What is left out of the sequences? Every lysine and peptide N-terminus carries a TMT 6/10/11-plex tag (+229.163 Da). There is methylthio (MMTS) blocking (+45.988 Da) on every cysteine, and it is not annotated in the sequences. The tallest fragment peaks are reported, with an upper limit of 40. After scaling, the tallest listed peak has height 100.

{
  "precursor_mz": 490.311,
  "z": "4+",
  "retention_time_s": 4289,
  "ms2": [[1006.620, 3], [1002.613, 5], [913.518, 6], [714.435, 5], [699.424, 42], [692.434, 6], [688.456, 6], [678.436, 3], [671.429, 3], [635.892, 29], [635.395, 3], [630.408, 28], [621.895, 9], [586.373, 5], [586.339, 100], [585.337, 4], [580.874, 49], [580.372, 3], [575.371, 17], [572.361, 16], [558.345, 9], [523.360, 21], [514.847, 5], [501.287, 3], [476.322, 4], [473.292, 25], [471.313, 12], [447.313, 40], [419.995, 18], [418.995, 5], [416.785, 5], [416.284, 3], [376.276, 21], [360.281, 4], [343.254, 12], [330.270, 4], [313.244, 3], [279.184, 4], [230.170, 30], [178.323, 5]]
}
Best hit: LQDLVDKLQAK
Certainty: very high, 99%
Modified residues: only the fixed ones; Formula: C80[13C]12H159N18[15N]3O24; Monoisotopic mass: 1957.2180 Da; Bonds covered: 10 of 10
Fragment assignments: b3 at 586.339; y6^2 at 580.874; b4 at 699.424; y2 at 447.313; cleaved tag at 230.170; b7^2 at 635.892; y7^2 at 630.408; int DK at 473.292; y5^2 at 523.360; y1 at 376.276; y3 at 575.371; y6-NH3^2 at 572.361; b1 at 343.254; b2 at 471.313; a3 at 558.345; y7-NH3^2 at 621.895; b6 at 913.518; y4 at 688.456; b8^2 at 692.434; int DKL at 586.373; int DKLQ at 714.435; y5-NH3^2 at 514.847; y4-NH3 at 671.429; y8-NH3^2 at 678.436

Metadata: The origin of the sample is Mus musculus. Proteolysis was carried out with trypsin. What were the spectra measured on? Orbitrap Fusion Lumos.